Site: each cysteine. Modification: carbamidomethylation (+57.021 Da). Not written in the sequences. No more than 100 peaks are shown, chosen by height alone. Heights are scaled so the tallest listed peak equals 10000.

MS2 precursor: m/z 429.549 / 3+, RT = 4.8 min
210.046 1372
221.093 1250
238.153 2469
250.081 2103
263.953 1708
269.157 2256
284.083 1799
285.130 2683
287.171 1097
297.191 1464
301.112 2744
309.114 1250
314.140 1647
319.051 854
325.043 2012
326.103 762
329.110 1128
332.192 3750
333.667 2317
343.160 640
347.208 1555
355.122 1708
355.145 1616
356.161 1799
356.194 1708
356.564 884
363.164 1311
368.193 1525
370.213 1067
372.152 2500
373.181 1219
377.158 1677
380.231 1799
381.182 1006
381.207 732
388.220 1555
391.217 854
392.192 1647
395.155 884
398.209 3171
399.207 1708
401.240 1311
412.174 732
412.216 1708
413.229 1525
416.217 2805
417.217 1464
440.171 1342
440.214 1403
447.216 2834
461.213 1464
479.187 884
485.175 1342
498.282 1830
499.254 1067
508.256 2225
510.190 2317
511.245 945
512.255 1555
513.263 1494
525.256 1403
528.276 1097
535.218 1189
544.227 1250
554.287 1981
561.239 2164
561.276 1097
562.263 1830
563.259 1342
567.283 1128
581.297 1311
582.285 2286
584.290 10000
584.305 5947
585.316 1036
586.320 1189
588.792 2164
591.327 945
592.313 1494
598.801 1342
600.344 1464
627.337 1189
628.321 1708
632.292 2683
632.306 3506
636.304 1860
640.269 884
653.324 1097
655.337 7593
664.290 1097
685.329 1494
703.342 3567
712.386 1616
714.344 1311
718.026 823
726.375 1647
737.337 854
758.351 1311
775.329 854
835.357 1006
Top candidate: TKGEPAAANDAKN
Chance of being right: 0.99
Bond coverage: 7 of 12 | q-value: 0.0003 | Protein: Sec translocon accessory complex subunit YajC (CCNA_02071, A0A0H3CB17) | Location: 91-103 | Observed mass: 1285.625 Da | Stretches of unproven order: T1-G3, P5-A6, A11-N13
Annotation:
| m/z | ion |
|---|---|
| 269.16 | b3-H2O |
| 287.17 | b3 |
| 301.11 | AND internal |
| 332.19 | y3 |
| 343.16 | y7-H2O 2+ |
| 372.15 | AAND internal |
| 388.22 | a4 |
| 398.21 | b4-H2O |
| 412.22 | KGEP internal |
| 416.22 | b4 |
| 417.22 | b4 isotope |
| 447.22 | y4 |
| 544.23 | y5-NH3 |
| 567.28 | b6-NH3 |
| 584.29 | y12-H2O 2+ |
| 584.31 | b6 |
| 632.31 | y6 |
| 655.34 | b7 |
| 685.33 | y7-H2O |
| 703.34 | y7 |
| 726.38 | b8 |

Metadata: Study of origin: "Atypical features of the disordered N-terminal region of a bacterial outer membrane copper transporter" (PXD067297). Sample species: Caulobacter vibrioides NA1000. Experimental condition: strain: NA1000; medium: PYE. The digestion used trypsin. The peptides were measured on timsTOF Pro.